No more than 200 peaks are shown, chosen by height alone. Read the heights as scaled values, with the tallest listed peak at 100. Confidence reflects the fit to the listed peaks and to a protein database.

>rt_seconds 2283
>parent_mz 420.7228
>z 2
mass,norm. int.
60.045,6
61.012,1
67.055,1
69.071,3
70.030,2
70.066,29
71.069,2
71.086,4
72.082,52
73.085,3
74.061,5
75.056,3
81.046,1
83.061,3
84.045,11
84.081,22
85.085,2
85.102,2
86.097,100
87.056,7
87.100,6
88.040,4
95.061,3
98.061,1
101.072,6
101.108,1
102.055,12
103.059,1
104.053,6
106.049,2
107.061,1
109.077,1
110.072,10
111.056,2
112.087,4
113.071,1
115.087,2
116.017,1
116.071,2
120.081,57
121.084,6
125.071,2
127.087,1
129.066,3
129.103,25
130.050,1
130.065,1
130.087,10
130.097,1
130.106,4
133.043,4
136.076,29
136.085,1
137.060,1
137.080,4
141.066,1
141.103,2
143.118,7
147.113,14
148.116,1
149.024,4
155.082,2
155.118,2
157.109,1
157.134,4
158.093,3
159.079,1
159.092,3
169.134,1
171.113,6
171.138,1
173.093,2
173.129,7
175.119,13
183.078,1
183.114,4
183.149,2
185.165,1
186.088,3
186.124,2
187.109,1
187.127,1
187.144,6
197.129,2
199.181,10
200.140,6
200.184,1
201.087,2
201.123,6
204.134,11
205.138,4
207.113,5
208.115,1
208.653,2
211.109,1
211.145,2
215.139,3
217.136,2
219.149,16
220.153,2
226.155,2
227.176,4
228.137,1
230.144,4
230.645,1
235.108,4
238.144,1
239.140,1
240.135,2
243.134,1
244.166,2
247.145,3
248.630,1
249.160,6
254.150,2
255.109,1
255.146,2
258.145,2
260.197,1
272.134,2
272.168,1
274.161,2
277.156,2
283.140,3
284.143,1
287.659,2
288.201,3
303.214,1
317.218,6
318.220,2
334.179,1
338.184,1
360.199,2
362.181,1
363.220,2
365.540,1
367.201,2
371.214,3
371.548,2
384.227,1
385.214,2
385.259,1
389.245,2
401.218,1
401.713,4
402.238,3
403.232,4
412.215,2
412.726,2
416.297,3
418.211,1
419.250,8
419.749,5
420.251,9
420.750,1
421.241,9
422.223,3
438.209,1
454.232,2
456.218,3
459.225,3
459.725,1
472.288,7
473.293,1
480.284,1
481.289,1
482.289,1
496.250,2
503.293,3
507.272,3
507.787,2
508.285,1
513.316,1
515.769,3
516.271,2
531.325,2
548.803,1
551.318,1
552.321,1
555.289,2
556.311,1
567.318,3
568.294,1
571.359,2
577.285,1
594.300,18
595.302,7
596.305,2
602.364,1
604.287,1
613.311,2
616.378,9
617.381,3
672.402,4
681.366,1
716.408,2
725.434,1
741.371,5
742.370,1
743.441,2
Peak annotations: 60.045: imm S; 72.082: imm V; 73.085: imm V isotope; 87.056: imm N; 112.087: imm R-NH3; 120.081: imm F; 121.084: imm F isotope; 157.109: y1-H2O; 158.093: y1-NH3; 175.119: y1; 219.149: a2; 220.153: a2 isotope; 247.145: b2; 272.134: y2-NH3; 334.179: b3; 360.199: y3; 362.181: y6-H2O^2; 507.272: y4; 594.300: y5; 595.302: y5 isotope; 596.305: y5 2nd isotope; 741.371: y6; 742.370: y6 isotope
Putative peptide: VFSFANR
Assignment confidence: highly likely, 95%
Elemental formula: C39H57N11O10 | Error: +2.4 ppm | Intensity explained: 24% | Cleavages seen: 5 of 6 | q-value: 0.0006 | Neutral mass: 839.431 Da

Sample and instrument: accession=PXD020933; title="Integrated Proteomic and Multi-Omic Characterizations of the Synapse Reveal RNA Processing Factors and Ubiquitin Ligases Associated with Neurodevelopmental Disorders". Species in the dataset: Homo sapiens and Mus musculus. PSD fractionation (sucrose/Triton/deoxycholate) or antibody immunoprecipitation from cortex lysate; SDS-PAGE, gel slices trypsin-digested, peptides extracted, stage-tip desalting; nanoLC (EASY-nLC1200) on Q Exactive Plus Orbitrap. Recorded for this sample: strain: hiPSC-derived induced neurons; material: induced neurons; time: 3 weeks; extract: postsynaptic density fraction. The protease used was trypsin. Tandem mass spectra were obtained by HCD.